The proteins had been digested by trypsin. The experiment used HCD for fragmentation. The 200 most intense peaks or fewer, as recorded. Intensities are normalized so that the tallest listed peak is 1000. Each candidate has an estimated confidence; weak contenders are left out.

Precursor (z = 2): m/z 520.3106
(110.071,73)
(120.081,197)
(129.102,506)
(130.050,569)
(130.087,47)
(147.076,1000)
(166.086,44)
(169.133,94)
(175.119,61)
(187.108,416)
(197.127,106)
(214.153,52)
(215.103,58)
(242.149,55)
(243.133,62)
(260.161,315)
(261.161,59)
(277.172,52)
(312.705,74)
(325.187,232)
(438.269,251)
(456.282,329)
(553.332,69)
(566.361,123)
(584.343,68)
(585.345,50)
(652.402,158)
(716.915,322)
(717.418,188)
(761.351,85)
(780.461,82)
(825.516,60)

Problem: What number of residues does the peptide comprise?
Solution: Peptide length = 9 residues.

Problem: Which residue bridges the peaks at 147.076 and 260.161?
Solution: Gap of 113.085 observed, consistent with residue mass 113.084 for leucine or isoleucine (L/I).

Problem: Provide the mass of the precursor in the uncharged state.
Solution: 1038.607 Da, the result of (m/z minus 1.00728) times 2.

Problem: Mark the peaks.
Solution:
mz,ion
147.076,y1+
130.050,y1-NH3+
187.108,a2+
456.282,b4+
260.161,y2+
438.269,b4-H2O+
325.187,b3-H2O+
652.402,b6+
197.127,int PV
169.133,int PV-CO
780.461,b7+
553.332,b5+
584.343,y5+
243.133,y2-NH3+
825.516,y7+
261.161,y2+ 13C
215.103,b2+
242.149,y2-H2O+
277.172,b5++
585.345,y5+ 13C

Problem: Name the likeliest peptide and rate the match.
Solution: DVKLPVQLQ [very high]

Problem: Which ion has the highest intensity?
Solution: m/z 147.076 is y1+: the last residue (Q), charge 1+.